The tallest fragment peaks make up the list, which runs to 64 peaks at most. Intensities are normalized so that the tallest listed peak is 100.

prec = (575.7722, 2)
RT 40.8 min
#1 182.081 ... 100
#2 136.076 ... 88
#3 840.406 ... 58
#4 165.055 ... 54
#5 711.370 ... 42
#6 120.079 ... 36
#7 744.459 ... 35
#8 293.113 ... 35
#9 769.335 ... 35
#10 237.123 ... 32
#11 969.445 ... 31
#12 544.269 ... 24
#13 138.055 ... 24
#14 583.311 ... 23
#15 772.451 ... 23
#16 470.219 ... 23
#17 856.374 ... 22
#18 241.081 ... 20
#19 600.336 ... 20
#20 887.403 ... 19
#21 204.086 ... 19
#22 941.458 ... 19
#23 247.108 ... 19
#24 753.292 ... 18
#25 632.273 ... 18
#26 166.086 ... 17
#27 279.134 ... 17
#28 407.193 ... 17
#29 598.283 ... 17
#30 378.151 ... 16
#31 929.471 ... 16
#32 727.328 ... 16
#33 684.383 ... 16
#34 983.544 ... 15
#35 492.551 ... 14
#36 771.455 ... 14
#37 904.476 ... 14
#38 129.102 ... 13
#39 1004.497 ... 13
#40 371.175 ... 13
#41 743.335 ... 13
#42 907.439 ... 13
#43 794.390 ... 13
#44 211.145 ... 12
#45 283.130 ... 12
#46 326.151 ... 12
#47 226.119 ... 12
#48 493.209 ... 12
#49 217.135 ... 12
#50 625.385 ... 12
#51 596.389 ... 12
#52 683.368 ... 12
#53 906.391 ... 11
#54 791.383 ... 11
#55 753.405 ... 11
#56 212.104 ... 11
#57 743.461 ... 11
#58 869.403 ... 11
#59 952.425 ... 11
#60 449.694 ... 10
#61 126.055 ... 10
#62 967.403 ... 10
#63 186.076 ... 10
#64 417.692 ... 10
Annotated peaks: {"136.076": "Imm-Y", "182.081": "y1", "211.145": "b2", "293.113": "y2-H2O", "583.311": "b6", "598.283": "internal-PVGSEQ", "711.370": "b7", "840.406": "b8", "941.458": "a9", "952.425": "b9-NH3", "969.445": "b9"}
Proposed peptide: IPVGSEQEEY (very high)
Molecular formula: C50H75N11O20; Calculated monoisotopic mass: 1149.5190 Da; Error: +9.4 ppm; Matched intensity: 33%; Backbone bonds with an ion: 5 of 9; Source protein: Threonine--tRNA ligase, mitochondrial (TARS2, Q9BW92); Position in protein: 619-628; Observed mass: 1149.530 Da; Residues whose order the peaks leave open: I1-P2, V3-E6

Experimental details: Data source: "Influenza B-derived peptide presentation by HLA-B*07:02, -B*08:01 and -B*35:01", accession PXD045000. Origin (species): Homo sapiens. Sample details: strain: C1R.B*35:01; material: B-lymphoblastoid cells; genotype: transfected with HLA-B*35:01; treatment: uninfected; extract: HLA class I peptides immunopurified with W6/32 antibody; fraction: pool 1. Measurement was carried out with no protease digestion. MS/MS acquired on Q Exactive.